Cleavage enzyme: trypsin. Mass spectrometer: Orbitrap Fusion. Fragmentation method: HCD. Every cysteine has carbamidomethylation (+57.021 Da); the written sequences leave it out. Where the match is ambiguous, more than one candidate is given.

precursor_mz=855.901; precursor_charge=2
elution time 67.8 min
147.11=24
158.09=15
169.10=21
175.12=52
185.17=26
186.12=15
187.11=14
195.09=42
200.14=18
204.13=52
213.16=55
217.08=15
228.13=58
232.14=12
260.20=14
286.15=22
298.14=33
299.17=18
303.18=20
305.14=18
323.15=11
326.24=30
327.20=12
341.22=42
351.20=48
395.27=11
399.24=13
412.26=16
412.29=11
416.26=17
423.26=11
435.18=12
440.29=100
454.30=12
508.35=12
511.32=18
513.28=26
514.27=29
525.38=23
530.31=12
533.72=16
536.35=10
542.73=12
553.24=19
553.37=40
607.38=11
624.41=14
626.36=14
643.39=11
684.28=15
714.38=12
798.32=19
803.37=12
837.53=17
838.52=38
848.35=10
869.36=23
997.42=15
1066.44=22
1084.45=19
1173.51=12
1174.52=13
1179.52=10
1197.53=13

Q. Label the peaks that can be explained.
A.
147.11  y1 +K
204.13  y2 +G
351.20  y3 +F
514.27  y4 +Y
714.38  y6 +SL
195.09  b2 +HG
323.15  b3 +Q
553.24  b5 +TE
684.28  b6 +M
798.32  b7 +N
869.36  b8 +A
435.18  b8 2+
997.42  b9 +Q
1084.45  b10 +S
542.73  b10 2+
1197.53  b11 +L
186.12  y2-H2O
187.11  y2-NH3
305.14  b3-H2O
1066.44  b10-H2O
533.72  b10-H2O 2+
1179.52  b11-H2O

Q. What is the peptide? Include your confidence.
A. HGQTEMNAQSLYFGK (secure, 99%)

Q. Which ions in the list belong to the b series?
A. b2, b3, b5, b6, b7, b8, b9, b10 and b11.

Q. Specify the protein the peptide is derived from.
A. Phosphoglycerate mutase family protein (HMPREF0397_1587, D5REF2), residues 9 to 23.

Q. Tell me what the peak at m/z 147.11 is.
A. m/z 147.11 corresponds to y1, i.e. the last residue (K), charge 1+.